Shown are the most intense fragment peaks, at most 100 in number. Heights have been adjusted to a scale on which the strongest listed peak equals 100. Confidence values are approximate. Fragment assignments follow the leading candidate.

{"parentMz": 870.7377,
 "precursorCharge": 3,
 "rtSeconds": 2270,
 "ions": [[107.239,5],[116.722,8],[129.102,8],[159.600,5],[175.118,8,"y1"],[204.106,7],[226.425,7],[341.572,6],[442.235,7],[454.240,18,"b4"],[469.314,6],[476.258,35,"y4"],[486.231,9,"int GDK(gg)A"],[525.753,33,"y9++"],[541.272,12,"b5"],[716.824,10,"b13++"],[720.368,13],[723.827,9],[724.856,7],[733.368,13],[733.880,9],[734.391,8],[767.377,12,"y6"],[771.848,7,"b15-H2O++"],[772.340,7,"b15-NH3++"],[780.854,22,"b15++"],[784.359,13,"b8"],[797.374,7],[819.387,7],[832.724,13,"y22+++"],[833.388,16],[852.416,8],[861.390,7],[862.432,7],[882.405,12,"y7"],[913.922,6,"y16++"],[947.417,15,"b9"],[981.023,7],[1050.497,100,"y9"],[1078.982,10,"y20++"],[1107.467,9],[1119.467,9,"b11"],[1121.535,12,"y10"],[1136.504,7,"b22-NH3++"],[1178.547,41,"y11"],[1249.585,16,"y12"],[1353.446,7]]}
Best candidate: GGPK(gg)SGGEYGDK(gg)AGAPADYQPGFR
Posterior probability: 50%
Alternatives: none close
Precursor neutral mass: 2609.191 Da

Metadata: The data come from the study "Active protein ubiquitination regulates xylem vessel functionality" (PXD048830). Sample: Arabidopsis thaliana. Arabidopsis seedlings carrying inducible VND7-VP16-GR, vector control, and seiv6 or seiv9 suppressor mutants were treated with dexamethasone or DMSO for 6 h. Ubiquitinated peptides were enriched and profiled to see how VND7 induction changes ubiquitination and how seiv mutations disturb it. The sample: material: seedling; treatment: dexamethasone (DEX); dose: 10 uM; time: 6 h; medium: Murashige and Skoog medium; extract: ubiquitin remnant (K-ε-GG) peptide immunoprecipitation. Peptides were generated by digestion with trypsin. Instrument and fragmentation method: Q Exactive Plus, HCD.